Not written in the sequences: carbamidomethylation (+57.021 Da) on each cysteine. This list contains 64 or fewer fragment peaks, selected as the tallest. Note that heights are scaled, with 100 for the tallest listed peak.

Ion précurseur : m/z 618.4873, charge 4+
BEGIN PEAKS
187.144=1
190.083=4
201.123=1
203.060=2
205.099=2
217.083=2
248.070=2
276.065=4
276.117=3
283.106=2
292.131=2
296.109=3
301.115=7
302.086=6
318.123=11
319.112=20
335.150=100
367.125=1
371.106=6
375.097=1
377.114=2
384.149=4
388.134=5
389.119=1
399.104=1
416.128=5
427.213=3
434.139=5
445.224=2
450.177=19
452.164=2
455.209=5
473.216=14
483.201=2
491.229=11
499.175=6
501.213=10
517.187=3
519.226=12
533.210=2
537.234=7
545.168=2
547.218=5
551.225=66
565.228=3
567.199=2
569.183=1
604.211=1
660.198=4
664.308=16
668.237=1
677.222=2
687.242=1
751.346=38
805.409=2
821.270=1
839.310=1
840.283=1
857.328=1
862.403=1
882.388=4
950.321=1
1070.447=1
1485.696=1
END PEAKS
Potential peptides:
- HNDMHYECM(ox)TPCQVTSDSDK - 0.55
Observed mass: 2469.920 Da
Annotated peaks:
BEGIN PEAKS
187.144=1 "none"
190.083=4 "none"
201.123=1 "none"
203.060=2 "none"
205.099=2 "none"
217.083=2 "none"
248.070=2 "none"
276.065=4 "none"
276.117=3 "y5^2+"
283.106=2 "none"
292.131=2 "none"
296.109=3 "none"
301.115=7 "none"
302.086=6 "none"
318.123=11 "b5^2+"
319.112=20 "none"
335.150=100 "none"
367.125=1 "none"
371.106=6 "none"
375.097=1 "none"
377.114=2 "none"
384.149=4 "none"
388.134=5 "none"
389.119=1 "none"
399.104=1 "none"
416.128=5 "none"
427.213=3 "none"
434.139=5 "none"
445.224=2 "none"
450.177=19 "none"
452.164=2 "none"
455.209=5 "none"
473.216=14 "none"
483.201=2 "none"
491.229=11 "none"
499.175=6 "none"
501.213=10 "none"
517.187=3 "none"
519.226=12 "none"
533.210=2 "y5-H2O"
537.234=7 "none"
545.168=2 "none"
547.218=5 "none"
551.225=66 "y5"
565.228=3 "none"
567.199=2 "none"
569.183=1 "none"
604.211=1 "none"
660.198=4 "none"
664.308=16 "none"
668.237=1 "b10^2+"
677.222=2 "none"
687.242=1 "none"
751.346=38 "y7"
805.409=2 "none"
821.270=1 "none"
839.310=1 "none"
840.283=1 "none"
857.328=1 "none"
862.403=1 "none"
882.388=4 "none"
950.321=1 "none"
1070.447=1 "none"
1485.696=1 "none"
END PEAKS

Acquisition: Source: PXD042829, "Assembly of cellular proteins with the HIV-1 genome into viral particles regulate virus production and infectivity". Sample origin: Homo sapiens. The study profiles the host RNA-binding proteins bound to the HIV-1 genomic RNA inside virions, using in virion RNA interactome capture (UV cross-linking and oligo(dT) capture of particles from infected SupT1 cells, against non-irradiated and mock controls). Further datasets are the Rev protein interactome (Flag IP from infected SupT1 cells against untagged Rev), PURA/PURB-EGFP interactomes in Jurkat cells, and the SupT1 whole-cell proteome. Sample details: strain: SupT1; material: virion RNA interactome capture eluate (oligo(dT) capture of purified viral particles). Proteins were subjected to digestion with trypsin. Recorded on Q Exactive. Fragments with a clear isotope pattern were recalculated as singly charged ions.